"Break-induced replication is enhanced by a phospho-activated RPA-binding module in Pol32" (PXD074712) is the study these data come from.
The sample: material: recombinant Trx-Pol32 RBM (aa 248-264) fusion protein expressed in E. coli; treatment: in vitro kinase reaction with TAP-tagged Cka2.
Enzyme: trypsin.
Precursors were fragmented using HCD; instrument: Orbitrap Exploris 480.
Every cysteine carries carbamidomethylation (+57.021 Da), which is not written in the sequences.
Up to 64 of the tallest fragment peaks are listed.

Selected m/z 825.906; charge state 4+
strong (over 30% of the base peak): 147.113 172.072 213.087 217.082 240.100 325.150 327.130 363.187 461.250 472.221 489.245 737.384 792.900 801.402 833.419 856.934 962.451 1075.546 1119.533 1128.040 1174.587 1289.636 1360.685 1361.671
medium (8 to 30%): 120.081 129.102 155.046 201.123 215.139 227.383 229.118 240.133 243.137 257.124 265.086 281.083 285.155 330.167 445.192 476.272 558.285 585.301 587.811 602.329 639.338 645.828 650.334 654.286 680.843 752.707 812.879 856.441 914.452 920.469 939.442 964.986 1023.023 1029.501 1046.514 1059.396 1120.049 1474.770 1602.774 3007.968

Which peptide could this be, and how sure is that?
GNLGFLTDLDPDNAQQQLADVLEGHYISEK (almost certain)

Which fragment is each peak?
b2 172.072
y12 1360.685
y9 1075.546
y7 833.419
y3 363.187
y15-NH3++ 856.934
y8 962.451
y11 1289.636
b4-NH3 325.150
DP internal 213.087
b5-NH3 472.221
y13++ 737.384
b5 489.245
y20++ 1128.040
PDN internal 327.130
y14-NH3++ 792.900
TD internal 217.082
y1 147.113
y14++ 801.402
y20-NH3++ 1119.533
a5 461.250
b10 1046.514
y4 476.272
Imm-F 120.081
b6-NH3 585.301
y17++ 964.986
y15-H2O++ 856.441
y1-H2O 129.102
DL internal 229.118
TDLD internal 445.192
b2-NH3 155.046
y12++ 680.843
b3 285.155
b9-NH3 914.452
y16-H2O++ 920.469
PDNAQQ internal 654.286
y5 639.338
LTD internal 330.167
y10++ 587.811
QQ internal 257.124
b10-NH3 1029.501
IS internal 201.123
b6 602.329
LT internal 215.139

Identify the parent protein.
NAD kinase (nadK, P58057, Escherichia coli), residues 96 to 125.

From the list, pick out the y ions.
y1, y3, y4, y5, y7, y8, y9, y10, y11, y12, y13, y14, y17 and y20.

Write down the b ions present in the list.
b2, b3, b5, b6 and b10.